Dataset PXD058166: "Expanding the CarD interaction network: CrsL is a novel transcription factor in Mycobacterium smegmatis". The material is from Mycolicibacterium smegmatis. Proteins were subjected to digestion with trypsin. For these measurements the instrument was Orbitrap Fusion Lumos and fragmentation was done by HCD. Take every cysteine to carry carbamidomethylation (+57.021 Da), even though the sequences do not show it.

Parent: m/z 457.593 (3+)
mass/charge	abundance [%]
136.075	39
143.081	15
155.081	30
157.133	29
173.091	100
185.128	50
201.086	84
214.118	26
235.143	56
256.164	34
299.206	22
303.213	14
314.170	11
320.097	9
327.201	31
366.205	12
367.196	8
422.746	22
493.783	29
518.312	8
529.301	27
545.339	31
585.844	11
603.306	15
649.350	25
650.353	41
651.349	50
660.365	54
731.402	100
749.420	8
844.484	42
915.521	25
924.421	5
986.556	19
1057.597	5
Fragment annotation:
- 143.081: internal-AA
- 157.133: internal-LA-CO
- 173.091: a2
- 185.128: internal-LA
- 201.086: b2
- 214.118: internal-AAA
- 256.164: internal-LAA
- 303.213: y2
- 314.170: b3
- 327.201: internal-LAAA
- 366.205: y6²⁺
- 367.196: b4-H2O
- 422.746: y7²⁺
- 493.783: y9²⁺
- 529.301: y10²⁺
- 545.339: y4
- 585.844: y11²⁺
- 660.365: y5
- 731.402: y6
- 844.484: y7
- 915.521: y8
- 986.556: y9
- 1057.597: y10
Best candidate: AELAAALADIERK
Confidence: 99%
Modifications: none | Formula: C59H103N17O20 | Theoretical neutral mass: 1369.7565 Da | Bond coverage: 9 of 12 | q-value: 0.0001 | Organism: Mycolicibacterium smegmatis | Observed mass: 1369.757 Da | Order taken from the database: A1-E2, I10-E11, R12-K13